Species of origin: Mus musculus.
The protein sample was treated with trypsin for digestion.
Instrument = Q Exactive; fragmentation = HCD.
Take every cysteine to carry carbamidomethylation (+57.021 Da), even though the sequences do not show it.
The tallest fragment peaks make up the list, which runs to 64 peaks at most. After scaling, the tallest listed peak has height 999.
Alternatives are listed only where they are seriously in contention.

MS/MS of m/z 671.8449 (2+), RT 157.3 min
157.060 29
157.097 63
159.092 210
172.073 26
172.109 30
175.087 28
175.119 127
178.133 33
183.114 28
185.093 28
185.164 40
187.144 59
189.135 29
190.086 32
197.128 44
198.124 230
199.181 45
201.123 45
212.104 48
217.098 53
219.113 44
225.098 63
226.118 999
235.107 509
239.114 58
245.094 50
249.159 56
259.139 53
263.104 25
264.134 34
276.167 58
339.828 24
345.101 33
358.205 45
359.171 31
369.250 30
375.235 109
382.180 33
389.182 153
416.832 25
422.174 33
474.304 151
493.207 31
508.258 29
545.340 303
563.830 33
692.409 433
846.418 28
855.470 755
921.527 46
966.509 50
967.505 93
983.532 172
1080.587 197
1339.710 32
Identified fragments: y1+ at 189.14, y2+ at 276.17, y3+ at 375.24, y4+ at 474.30, y5+ at 545.34, y6+ at 692.41, y7+ at 855.47, y8+ at 983.53, y9+ at 1080.59, b2+ at 263.10, y1-NH3+ at 172.11, y2-NH3+ at 259.14, y3-NH3+ at 358.21, y8-NH3+ at 966.51, b2-H2O+ at 245.09, a2+ at 235.11, int(PQ-CO) at 198.12, int(FA) at 219.11, int(PQ) at 226.12, int(PQY) at 389.18
Potential peptides:
1) DFPQYFAVVSR[+14.0157] [fairly high]
PTMs: methylation on R11
Formula: C64H91N15O17
Calculated monoisotopic mass: 1341.6717 Da
Error: +2.6 ppm
Backbone bonds with an ion: 9 of 10
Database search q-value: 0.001
Precursor neutral mass: 1341.675 Da
Residues the ladder does not order: D1-F2